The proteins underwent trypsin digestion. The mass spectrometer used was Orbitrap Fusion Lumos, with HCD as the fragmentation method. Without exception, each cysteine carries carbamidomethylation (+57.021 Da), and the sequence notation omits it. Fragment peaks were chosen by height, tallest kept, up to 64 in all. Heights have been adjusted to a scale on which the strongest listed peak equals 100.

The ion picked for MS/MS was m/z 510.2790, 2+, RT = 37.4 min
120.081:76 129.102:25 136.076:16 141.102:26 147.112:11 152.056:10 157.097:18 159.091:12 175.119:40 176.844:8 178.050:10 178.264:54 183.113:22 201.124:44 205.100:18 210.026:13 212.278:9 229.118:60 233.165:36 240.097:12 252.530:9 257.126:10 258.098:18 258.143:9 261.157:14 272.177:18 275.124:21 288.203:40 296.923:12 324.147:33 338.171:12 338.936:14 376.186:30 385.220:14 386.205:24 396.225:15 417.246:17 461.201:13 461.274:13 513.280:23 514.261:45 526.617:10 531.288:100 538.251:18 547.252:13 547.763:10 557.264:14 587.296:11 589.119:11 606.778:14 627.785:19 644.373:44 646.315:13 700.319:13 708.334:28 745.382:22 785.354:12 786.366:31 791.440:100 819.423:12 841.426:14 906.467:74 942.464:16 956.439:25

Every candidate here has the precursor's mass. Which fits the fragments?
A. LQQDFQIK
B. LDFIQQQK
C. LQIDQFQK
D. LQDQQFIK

B

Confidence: near certain, 99%
Explained peaks: F immonium = 120.081, y1-H2O = 129.102, y1 = 147.112, a2 = 201.124, b2 = 229.118, int. FI-CO = 233.165, int. QQ = 257.126, y2-NH3 = 258.143, int. FI = 261.157, b3 = 376.186, y3-H2O = 385.220, y3-NH3 = 386.205, y6 2+ = 396.225, y4-H2O = 513.280, y4-NH3 = 514.261, y4 = 531.288, y5 = 644.373, b6 = 745.382, y6 = 791.440, y7 = 906.467